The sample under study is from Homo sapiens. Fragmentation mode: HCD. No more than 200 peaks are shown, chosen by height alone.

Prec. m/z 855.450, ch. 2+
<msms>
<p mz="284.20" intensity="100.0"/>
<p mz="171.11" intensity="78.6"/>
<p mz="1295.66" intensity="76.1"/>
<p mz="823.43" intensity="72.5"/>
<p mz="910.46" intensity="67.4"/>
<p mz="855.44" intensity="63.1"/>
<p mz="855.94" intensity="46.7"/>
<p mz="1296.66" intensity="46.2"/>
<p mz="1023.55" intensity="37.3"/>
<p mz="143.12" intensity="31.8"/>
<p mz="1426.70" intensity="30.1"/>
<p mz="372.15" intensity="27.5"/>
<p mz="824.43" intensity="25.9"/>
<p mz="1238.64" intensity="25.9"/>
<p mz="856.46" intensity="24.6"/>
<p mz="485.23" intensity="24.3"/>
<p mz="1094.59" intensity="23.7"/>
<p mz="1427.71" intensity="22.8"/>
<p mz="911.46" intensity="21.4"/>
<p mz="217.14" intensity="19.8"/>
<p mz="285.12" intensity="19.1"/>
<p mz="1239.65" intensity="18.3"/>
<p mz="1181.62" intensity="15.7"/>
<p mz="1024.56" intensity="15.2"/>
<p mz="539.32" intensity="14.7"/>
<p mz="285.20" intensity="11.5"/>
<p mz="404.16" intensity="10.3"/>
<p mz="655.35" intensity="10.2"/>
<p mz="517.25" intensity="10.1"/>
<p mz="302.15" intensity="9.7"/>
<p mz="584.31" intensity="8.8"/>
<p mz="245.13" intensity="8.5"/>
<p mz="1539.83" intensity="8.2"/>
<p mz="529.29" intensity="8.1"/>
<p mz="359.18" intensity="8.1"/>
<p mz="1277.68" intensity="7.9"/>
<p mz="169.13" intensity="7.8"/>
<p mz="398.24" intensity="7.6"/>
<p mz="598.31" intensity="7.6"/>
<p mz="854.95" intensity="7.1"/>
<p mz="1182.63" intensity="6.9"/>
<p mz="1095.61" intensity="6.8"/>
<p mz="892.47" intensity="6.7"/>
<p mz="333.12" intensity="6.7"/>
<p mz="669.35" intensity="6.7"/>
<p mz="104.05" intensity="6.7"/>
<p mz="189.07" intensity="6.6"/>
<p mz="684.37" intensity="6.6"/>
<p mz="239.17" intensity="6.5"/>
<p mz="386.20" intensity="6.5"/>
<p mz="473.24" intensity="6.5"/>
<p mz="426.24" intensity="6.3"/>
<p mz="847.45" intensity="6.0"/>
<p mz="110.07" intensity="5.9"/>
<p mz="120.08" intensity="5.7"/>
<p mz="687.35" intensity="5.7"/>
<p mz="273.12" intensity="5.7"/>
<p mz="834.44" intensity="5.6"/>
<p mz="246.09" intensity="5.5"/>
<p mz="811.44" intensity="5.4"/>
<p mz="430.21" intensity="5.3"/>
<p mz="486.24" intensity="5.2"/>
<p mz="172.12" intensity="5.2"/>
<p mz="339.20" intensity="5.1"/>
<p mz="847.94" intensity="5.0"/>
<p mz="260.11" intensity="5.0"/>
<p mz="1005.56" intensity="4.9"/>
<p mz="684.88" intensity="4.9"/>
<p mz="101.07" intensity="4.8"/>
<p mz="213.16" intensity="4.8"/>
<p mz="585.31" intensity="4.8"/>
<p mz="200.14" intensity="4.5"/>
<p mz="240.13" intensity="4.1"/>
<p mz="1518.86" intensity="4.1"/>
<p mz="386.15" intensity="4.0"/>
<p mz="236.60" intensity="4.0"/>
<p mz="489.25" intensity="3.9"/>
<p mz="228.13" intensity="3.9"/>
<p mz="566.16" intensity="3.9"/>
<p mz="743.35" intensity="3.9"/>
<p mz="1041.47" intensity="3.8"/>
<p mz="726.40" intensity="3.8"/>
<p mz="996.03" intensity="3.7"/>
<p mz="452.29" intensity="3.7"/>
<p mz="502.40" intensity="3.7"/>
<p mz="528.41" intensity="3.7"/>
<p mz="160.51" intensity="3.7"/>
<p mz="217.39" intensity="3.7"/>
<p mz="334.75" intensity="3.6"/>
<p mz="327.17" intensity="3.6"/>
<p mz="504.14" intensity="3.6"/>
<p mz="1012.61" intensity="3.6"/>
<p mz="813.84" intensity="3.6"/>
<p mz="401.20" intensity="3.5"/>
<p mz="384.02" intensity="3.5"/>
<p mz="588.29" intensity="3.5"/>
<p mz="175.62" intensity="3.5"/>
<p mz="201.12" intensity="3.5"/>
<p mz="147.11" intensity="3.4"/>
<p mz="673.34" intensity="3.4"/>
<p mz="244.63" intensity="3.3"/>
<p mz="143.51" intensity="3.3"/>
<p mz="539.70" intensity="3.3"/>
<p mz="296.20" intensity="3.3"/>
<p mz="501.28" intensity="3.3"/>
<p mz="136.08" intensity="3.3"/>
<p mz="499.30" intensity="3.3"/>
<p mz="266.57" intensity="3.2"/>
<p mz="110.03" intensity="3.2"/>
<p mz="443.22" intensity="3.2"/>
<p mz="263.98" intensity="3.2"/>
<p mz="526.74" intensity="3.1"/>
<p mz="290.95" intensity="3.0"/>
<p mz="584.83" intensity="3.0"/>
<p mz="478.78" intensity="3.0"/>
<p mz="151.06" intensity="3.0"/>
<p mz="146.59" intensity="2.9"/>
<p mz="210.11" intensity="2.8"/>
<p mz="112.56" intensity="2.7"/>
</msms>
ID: AVLMGGSALSPAAVISHE
Confidence: very strong
Mods: none; Calculated mass: 1708.8818 Da; Explained intensity: 76%; From protein: Thyroglobulin (TG, P01266); Location: 2410-2427; Precursor neutral mass: 1708.885 Da
Explained peaks:
285.12	y2
372.15	y3
485.23	y4
584.31	y5
655.35	y6
823.43	y8
910.46	y9
1023.55	y10
1094.59	y11
1181.62	y12
1238.64	y13
1295.66	y14
1426.70	y15
171.11	b2
284.20	b3
529.29	b6
687.35	b8
892.47	y9-H2O
598.31	b7-H2O
143.12	a2
855.44	prec 2+
189.07	MG internal
201.12	LS internal
213.16	VL internal
217.14	LM-CO internal
240.13	PAA internal
245.13	LM internal
246.09	MGG internal
273.12	GGSA internal
302.15	LMG internal
327.17	SPAA internal
333.12	MGGS internal
339.20	PAAV internal
359.18	LMGG internal
452.29	PAAVI internal
539.32	PAAVIS internal
104.05	immonium M
110.07	immonium H
172.12	b2 isotope
285.20	b3 isotope
585.31	y5 isotope
824.43	y8 isotope
855.94	prec 2+ isotope
911.46	y9 isotope
1024.56	y10 isotope
1182.63	y12 isotope
1239.65	y13 isotope
1296.66	y14 isotope
1427.71	y15 isotope